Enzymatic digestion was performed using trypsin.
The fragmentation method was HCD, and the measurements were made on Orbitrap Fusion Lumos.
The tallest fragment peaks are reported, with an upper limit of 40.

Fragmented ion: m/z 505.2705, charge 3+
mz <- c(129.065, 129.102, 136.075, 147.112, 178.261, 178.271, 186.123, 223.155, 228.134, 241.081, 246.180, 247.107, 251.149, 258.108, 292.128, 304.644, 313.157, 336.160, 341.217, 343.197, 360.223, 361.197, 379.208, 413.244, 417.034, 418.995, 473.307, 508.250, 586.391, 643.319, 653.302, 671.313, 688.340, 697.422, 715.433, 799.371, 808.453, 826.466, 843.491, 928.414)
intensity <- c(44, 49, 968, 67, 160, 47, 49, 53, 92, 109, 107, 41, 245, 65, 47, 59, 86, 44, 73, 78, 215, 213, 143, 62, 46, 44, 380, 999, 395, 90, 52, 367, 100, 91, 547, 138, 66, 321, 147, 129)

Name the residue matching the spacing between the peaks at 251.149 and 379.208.
The spacing comes out at 128.059. That corresponds to glutamine (Q), residue mass 128.059.

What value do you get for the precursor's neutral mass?
1512.790 Da, obtained as 3 × (m/z − 1.00728).

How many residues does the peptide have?
The peptide has 12 residues.

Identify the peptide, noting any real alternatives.
HLQEYQELLNVK (confidence 0.99)

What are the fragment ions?
508.250 [b4]; 136.075 [imm. Y]; 715.433 [y6]; 586.391 [y5]; 473.307 [y4]; 671.313 [b5]; 826.466 [y7-NH3]; 251.149 [b2]; 360.223 [y3]; 361.197 [b3-H2O]; 843.491 [y7]; 379.208 [b3]; 799.371 [b6]; 928.414 [b7]; 246.180 [y2]; 228.134 [internal LN]; 697.422 [y6-H2O]; 643.319 [a5]; 343.197 [y3-NH3]; 341.217 [internal LLN]; 147.112 [y1]; 258.108 [internal QE]; 413.244 [y7-H2O 2+]; 223.155 [a2]; 653.302 [b5-H2O]; 129.102 [y1-H2O]; 292.128 [internal YQ]; 336.160 [b5 2+]

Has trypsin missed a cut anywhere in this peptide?
There are none.

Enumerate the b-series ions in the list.
b2, b3, b4, b5, b6 and b7.

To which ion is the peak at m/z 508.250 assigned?
m/z 508.250: b4, the first 4 residues (HLQE), charge 1+.

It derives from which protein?
Glial fibrillary acidic protein (GFAP, A0A2I3NFW1, Papio anubis), residues 345 to 356.